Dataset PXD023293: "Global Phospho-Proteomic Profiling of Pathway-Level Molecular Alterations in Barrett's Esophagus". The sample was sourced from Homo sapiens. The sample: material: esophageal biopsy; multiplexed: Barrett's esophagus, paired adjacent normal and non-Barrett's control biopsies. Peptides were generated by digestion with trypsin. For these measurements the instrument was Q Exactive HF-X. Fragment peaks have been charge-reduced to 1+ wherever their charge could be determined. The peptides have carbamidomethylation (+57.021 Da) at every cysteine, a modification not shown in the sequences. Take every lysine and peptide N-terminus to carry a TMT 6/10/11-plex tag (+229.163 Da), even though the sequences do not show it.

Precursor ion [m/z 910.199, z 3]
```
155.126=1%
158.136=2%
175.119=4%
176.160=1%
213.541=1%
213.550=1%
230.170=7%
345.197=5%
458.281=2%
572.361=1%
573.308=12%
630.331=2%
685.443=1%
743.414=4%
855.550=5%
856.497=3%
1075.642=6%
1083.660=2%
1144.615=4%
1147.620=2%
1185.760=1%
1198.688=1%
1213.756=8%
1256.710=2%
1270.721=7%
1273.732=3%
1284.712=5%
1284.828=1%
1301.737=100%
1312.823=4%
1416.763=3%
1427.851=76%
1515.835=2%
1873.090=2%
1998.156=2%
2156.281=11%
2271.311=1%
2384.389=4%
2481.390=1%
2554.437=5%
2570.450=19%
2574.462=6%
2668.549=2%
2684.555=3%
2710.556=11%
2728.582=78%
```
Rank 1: DLDGLIKVDPETNKNITR, probability 0.99
Modifications: only the fixed ones
Formula: C111[13C]12H209N28[15N]3O37
Cleavages seen: 11 of 17
What each peak is:
  175.119 y1 +R
  1075.642 y7
  1301.737 y9 +PE
  1416.763 y10 +D
  1515.835 y11 +V
  1873.090 y12 +K
  2156.281 y15 +GLI
  2271.311 y16 +D
  2384.389 y17 +L
  345.197 b1 +D
  458.281 b2 +L
  573.308 b3 +D
  630.331 b4 +G
  743.414 b5 +L
  856.497 b6 +I
  1213.756 b7 +K
  1312.823 b8 +V
  1427.851 b9 +D
  1284.712 y9-NH3
  1185.760 a7
  1284.828 a8
  2728.582 precursor
  572.361 internal KVD
  685.443 internal IKVD
  230.170 tag ion